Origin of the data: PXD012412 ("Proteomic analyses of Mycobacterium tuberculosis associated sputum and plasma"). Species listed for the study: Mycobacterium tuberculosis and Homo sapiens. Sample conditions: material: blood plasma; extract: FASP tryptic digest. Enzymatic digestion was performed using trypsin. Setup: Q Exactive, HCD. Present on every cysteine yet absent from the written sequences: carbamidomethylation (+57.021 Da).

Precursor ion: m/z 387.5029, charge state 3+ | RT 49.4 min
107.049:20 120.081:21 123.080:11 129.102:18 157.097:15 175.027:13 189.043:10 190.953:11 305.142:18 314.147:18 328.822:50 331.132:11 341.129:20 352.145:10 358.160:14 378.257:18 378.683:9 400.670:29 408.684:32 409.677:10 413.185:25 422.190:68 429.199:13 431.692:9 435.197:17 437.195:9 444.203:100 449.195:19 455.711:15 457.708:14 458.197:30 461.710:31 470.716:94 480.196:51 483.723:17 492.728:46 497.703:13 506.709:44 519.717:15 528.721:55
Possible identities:
1. SDVM(ox)YTDWK, 0.55
Observed mass: 1159.487 Da
Peak assignments: {"129.102": "y_1-18", "470.716": "y_7-18^2", "528.721": "y_8-17^2"}